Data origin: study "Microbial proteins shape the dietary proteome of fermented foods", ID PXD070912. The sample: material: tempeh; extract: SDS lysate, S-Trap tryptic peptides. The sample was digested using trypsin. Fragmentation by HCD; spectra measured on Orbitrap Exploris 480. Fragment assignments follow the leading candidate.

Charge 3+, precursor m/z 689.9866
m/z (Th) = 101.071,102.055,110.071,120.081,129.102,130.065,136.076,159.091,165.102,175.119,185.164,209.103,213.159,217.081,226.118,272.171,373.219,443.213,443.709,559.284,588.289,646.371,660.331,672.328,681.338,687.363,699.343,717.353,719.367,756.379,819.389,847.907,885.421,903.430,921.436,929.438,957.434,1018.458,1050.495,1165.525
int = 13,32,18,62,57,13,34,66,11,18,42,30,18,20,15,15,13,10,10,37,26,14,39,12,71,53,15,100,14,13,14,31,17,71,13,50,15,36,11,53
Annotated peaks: {"175.119": "y1", "272.171": "y2", "373.219": "y3", "559.284": "y5", "660.331": "y6", "717.353": "y7", "1018.458": "y9", "209.103": "b2", "588.289": "b7", "687.363": "b8", "903.430": "b10", "1050.495": "b11", "1165.525": "b12", "699.343": "y7-H2O", "443.709": "y8-NH3++", "756.379": "b9-H2O", "885.421": "b10-H2O", "443.213": "b10-H2O++", "217.081": "internal-SE", "226.118": "internal-GPA", "102.055": "Imm-E", "110.071": "Imm-H", "120.081": "Imm-F", "159.091": "Imm-W"}
Interpretation: AHPGGPAVSEFDWGTGETPR (firm)
Mods: none; Elemental formula: C91H130N26O30; Backbone bonds with an ion: 12 of 19; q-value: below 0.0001; Precursor neutral mass: 2066.938 Da